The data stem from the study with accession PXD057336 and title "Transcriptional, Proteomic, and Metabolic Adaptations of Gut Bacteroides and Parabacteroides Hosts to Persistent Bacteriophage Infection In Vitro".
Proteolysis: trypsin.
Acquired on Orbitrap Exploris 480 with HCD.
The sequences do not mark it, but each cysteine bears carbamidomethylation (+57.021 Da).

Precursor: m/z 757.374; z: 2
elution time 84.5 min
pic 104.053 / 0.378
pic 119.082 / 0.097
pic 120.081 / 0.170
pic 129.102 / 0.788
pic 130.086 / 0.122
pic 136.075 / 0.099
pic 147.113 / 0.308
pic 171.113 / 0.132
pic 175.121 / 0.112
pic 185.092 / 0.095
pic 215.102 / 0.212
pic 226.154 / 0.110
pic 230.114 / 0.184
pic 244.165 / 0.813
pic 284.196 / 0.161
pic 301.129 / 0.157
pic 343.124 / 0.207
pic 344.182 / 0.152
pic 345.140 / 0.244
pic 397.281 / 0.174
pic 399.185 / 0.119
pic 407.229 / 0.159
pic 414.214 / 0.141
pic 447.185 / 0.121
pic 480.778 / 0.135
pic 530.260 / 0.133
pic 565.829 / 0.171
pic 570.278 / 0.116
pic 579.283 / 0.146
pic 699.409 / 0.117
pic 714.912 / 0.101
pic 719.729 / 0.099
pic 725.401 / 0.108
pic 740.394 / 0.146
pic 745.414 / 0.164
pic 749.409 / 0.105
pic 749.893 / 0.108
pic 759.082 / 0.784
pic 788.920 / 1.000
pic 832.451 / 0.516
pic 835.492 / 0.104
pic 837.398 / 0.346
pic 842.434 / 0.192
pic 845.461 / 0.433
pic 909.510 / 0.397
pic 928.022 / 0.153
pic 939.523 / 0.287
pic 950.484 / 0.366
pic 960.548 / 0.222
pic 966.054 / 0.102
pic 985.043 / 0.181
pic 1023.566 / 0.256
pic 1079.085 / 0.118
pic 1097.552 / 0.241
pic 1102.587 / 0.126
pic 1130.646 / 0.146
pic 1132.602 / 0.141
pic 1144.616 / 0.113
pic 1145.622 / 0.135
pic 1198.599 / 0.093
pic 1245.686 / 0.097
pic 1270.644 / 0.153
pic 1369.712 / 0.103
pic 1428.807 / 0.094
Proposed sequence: VDTTFLSDDIYPK (confident)
Mods: none; Elemental formula: C69H104N14O24; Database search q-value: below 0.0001; Residues whose order the peaks leave open: V1-D2, S7-I10
What each peak is:
147.113 → y1
244.165 → y2
407.229 → y3
837.398 → y7
950.484 → y8
1097.552 → y9
1198.599 → y10
215.102 → b2
129.102 → y1-18
130.086 → y1-17
226.154 → y2-18
399.185 → b4-18
120.081 → imm. F
136.075 → imm. Y